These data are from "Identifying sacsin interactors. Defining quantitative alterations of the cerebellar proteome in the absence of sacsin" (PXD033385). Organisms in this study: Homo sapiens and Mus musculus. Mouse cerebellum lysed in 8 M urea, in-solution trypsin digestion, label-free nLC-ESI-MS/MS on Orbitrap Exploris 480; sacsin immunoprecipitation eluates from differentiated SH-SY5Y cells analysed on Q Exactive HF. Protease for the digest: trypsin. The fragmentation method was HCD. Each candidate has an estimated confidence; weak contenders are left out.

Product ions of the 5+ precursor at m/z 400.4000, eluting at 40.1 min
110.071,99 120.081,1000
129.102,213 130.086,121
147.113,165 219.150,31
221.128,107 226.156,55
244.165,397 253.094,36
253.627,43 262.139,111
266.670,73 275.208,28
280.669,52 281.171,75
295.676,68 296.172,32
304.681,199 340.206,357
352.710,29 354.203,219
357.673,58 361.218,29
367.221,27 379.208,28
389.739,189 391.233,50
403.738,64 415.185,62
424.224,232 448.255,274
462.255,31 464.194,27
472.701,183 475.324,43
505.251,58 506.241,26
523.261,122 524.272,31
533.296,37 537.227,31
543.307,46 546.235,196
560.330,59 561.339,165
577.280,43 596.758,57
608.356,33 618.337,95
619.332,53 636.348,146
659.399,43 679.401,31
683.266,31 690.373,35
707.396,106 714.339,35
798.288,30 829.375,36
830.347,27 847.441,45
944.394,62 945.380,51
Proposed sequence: KRGFAFVTFDDHDTVDK
Confidence: 99%
Not ruled out: none in contention
Modifications: none; Chemical formula: C90H132N24O28; Precursor mass error: -0.3 ppm; Cleavages seen: 11 of 16; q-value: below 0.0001; Observed mass: 1996.964 Da; Order taken from the database: K1-A5, T14-V15
Marked peaks: 120.081 immonium F, 354.203 b6 2+, 129.102 y1-H2O, 546.235 y9 2+, 472.701 y8 2+, 147.113 y1, 130.086 y1-NH3, 262.139 y2, 707.396 b6, 110.071 immonium H, 403.738 b7 2+, 415.185 y7 2+, 944.394 y8, 560.330 b5, 357.673 y6 2+, 596.758 y10 2+, 280.669 b5 2+, 543.307 b5-NH3, 577.280 y5, 253.094 int(DH), 829.375 y7, 714.339 y6, 690.373 b6-NH3, 679.401 a6, 462.255 y4, 537.227 y9-H2O 2+, 464.194 y8-NH3 2+
Further peaks fit a co-eluting peptide: LQHGSILGFPK (3+, m/z 399.56): 244.165 y2, 379.208 b3, 391.233 y3, 448.255 y4, 523.261 b5, 561.339 y5, 636.348 b6